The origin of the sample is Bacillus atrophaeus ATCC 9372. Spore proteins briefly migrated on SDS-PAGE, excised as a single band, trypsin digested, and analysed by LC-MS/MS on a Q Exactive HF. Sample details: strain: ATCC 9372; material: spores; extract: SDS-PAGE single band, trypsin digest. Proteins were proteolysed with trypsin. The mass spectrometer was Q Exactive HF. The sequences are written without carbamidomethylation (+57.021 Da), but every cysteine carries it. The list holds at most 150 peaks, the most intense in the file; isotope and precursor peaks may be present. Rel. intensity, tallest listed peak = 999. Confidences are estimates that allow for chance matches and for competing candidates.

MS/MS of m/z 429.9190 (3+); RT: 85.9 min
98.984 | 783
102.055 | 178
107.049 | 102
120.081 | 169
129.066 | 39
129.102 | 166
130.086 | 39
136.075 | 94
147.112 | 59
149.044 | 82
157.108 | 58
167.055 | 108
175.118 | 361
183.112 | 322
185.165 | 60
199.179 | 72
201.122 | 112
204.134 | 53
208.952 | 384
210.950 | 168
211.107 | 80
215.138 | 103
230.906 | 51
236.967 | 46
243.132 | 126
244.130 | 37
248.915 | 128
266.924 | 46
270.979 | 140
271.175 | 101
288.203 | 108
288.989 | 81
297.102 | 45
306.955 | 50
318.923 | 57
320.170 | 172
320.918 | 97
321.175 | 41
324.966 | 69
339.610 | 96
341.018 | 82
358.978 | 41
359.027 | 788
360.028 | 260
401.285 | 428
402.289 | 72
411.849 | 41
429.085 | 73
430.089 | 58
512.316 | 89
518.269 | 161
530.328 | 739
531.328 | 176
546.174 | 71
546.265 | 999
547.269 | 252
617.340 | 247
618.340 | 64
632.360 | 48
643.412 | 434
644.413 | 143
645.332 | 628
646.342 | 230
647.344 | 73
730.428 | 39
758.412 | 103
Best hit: RYPEVLEIIR
ID confidence: 0.99
Monoisotopic mass: 1286.7347 Da; Precursor mass error: +0.4 ppm; Backbone bonds with an ion: 7 of 9; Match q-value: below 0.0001; Neutral mass: 1286.735 Da; Residues the ladder does not order: R1-Y2, P3-E4
Matched peaks: 546.265 is b4, 530.328 is y4, 645.332 is b5, 643.412 is y5, 401.285 is y3, 175.118 is y1, 547.269 is b4+i, 617.340 is a5, 102.055 is immonium E, 531.328 is y4+i, 320.170 is b2, 518.269 is a4, 644.413 is y5+i, 243.132 is internal-LE, 288.203 is y2, 215.138 is internal-LE-CO, 758.412 is b6, 271.175 is y2-NH3, 136.075 is immonium Y, 512.316 is y4-H2O, 402.289 is y3+i, 618.340 is a5+i, 157.108 is y1-H2O, 321.175 is b2+i